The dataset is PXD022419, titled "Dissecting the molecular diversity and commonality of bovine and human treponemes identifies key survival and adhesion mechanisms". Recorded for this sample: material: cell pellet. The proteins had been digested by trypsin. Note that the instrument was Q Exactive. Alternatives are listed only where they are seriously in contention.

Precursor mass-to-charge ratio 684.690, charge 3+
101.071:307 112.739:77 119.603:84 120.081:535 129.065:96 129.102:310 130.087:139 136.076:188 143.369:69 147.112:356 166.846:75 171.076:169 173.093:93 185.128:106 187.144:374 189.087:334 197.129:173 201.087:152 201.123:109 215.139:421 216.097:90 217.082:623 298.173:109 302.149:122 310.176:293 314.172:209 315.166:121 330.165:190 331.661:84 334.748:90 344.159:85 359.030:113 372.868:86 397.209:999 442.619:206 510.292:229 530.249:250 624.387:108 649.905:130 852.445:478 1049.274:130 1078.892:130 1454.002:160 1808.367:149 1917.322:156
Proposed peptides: {"TDIAEITLTNQGGDIISYK": "probable"}
Elemental formula: C89H146N22O33
Monoisotopic mass: 2051.0423 Da
Share of listed intensity explained: 68%
Bond coverage: 8 of 18
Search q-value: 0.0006
Source protein: Membrane protein insertase YidC (yidC, A0AA87TFL3)
Position in protein: 83-101
Observed mass: 2051.048 Da
Matched peaks: immonium Q at 101.071, y1-H2O at 129.102, y1-NH3 at 130.087, immonium Y at 136.076, y1 at 147.112, internal AE-CO at 173.093, internal IA at 185.128, internal IT-CO at 187.144, a2 at 189.087, internal IT-H2O at 197.129, internal AE at 201.087, internal IS at 201.123, internal IT at 215.139, internal TN at 216.097, b2 at 217.082, y2 at 310.176, internal IAE at 314.172, b3 at 330.165, y3 at 397.209, y4 at 510.292, b5 at 530.249, y8 at 852.445